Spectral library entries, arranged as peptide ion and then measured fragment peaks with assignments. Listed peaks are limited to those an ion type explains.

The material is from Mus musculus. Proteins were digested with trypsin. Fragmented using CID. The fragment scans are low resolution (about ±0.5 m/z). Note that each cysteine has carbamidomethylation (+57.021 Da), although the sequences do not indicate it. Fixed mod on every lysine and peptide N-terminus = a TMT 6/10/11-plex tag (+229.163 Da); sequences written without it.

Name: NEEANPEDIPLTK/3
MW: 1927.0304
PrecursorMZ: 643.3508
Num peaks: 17
344.3 320 y4²⁺ or b1
376.3 116 y1
477.3 96 y2
564.8 329 b8²⁺
571.4 22 y8²⁺
590.3 46 y3
621.4 999 b9²⁺
628.3 22 y9²⁺
687.4 517 y4
688.4 90 y4 isotope
726.4 24 b11²⁺
776.8 166 b12²⁺
787.2 46 b5
800.5 21 y5
1128.4 45 b8
1241.5 144 b9
1242.4 40 b9 isotope
Match confidence: almost certain

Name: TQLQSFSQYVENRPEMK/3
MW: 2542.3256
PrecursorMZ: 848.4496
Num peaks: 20
459.1 138 b2
502.3 441 y6²⁺ or y10-H2O³⁺
507.3 223 y2
572.2 131 b3
656.9 117 b9²⁺
700.1 280 b4
733.1 459 y4
734.2 157 y4 isotope
787.2 127 b5
805.2 142 y11²⁺
842.5 999 parent-H2O³⁺
905.9 368 b13²⁺
922.4 352 y13²⁺
986.3 306 y14²⁺
1019.4 226 b15²⁺
1021.1 102 b7
1043.1 277 y15²⁺
1084.6 153 b16²⁺
1107.1 466 y16²⁺
1540.5 165 b11
Match confidence: almost certain

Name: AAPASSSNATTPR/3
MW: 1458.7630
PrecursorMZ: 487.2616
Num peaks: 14
158.1 130 y1-NH3
175.1 992 y1
272.1 271 y2
273.1 303 a1 or y5²⁺
301.2 313 b1
373.3 333 y3
449.2 193 b8-H2O²⁺
457.3 149 y4-NH3
469.5 171 b3
474.2 388 y4
481.2 999 parent-H2O³⁺
493.8 597 b9²⁺
544.4 593 b10²⁺
585.8 504 b11-H2O²⁺
Match confidence: almost certain